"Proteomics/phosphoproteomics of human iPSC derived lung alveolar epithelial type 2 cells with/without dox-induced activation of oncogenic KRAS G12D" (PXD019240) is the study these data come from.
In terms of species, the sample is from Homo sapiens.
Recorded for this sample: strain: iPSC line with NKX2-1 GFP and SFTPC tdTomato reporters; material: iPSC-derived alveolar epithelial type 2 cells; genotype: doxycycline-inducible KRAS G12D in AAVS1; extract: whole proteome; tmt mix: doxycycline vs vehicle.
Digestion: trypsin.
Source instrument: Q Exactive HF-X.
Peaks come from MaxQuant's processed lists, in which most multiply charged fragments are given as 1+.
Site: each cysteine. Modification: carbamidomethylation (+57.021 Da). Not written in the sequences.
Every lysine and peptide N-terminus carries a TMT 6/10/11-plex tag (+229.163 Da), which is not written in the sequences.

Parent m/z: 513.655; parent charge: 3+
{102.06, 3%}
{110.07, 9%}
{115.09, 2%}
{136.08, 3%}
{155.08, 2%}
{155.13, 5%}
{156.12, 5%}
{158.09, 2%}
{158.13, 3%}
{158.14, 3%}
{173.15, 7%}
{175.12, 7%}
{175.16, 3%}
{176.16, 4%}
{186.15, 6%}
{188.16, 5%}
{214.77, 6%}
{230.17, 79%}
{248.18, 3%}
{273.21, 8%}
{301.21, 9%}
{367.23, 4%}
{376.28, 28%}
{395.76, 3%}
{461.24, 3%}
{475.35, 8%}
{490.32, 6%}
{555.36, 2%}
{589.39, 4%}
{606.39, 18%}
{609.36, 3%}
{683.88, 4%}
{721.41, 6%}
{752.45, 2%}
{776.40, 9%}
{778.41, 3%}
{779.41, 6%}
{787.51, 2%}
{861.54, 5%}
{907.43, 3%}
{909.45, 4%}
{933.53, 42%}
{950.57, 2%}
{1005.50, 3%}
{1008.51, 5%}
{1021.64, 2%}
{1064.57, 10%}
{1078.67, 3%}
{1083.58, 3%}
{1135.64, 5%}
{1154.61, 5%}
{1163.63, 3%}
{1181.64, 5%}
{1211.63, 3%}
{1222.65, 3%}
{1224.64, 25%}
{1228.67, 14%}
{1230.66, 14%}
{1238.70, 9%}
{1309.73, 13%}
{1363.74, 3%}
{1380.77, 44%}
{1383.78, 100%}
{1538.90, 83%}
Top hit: AEKYVNK (good)
PTMs: only the fixed ones
Intensity explained: 21%
Bonds covered: 6 of 6
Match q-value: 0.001
Species: Homo sapiens
Observed mass: 1537.943 Da
Order taken from the database: none
Fragment ions: 376.28 y1; 490.32 y2; 589.39 y3; 752.45 y4; 555.36 y5++; 301.21 b1; 787.51 b3; 950.57 b4; 273.21 a1; 102.06 imm(E); 136.08 imm(Y); 230.17 tag ion